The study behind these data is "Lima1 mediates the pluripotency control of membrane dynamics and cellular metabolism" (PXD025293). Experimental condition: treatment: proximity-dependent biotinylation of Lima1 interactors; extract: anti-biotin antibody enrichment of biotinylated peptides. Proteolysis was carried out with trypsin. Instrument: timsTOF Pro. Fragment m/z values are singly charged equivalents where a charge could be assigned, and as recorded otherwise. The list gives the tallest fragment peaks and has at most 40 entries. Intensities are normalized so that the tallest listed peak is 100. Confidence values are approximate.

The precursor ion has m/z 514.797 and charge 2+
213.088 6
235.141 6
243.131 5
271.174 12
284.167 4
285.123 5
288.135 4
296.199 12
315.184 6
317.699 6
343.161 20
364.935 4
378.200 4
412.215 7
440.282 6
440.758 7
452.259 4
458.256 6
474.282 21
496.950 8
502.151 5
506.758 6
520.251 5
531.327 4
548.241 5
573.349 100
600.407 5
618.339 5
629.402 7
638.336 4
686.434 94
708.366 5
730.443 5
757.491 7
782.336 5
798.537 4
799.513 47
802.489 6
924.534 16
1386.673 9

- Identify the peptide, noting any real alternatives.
  NDLIVWIR (98%)

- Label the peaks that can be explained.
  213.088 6 ?
235.141 6 ?
243.131 5 ?
271.174 12 y2-17
284.167 4 ?
285.123 5 ?
288.135 4 ?
296.199 12 ?
315.184 6 ?
317.699 6 ?
343.161 20 b3
364.935 4 ?
378.200 4 ?
412.215 7 ?
440.282 6 ?
440.758 7 ?
452.259 4 ?
458.256 6 ?
474.282 21 y3
496.950 8 ?
502.151 5 ?
506.758 6 ?
520.251 5 ?
531.327 4 ?
548.241 5 ?
573.349 100 y4
600.407 5 ?
618.339 5 ?
629.402 7 ?
638.336 4 ?
686.434 94 y5
708.366 5 ?
730.443 5 ?
757.491 7 ?
782.336 5 ?
798.537 4 ?
799.513 47 y6
802.489 6 ?
924.534 16 ?
1386.673 9 ?

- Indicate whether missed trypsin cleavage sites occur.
  None.

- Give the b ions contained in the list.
  b3.

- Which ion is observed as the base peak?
  The peak at m/z 573.349 is y4: the last 4 residues (VWIR), charge 1+.